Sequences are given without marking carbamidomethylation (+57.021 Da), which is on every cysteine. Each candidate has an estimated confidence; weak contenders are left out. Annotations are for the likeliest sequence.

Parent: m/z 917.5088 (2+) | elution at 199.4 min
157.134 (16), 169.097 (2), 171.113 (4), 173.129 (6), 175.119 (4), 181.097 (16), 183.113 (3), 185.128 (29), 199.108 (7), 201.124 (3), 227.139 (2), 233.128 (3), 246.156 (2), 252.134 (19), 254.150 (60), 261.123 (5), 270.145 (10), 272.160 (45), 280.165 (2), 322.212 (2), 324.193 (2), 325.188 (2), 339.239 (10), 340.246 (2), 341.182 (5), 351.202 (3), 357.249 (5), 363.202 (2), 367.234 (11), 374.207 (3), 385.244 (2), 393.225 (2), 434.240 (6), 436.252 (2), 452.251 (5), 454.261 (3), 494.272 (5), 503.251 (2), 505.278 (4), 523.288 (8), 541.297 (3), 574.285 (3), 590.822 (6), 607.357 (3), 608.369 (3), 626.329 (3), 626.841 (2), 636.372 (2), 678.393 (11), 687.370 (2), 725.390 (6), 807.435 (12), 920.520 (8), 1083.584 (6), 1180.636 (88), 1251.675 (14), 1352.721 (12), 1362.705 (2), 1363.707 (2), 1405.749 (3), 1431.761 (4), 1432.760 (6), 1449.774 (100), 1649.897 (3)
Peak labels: none
Interpretation: unknown
Neutral mass: 1833.003 Da

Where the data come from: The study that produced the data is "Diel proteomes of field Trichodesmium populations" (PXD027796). Sample details: organism: Trichodesmium; material: colonies of mixed morphology; setting: open ocean surface, subtropical Atlantic; extract: SDS protein extract, tryptic digest. The digesting enzyme was trypsin. MS/MS acquired on Q Exactive HF.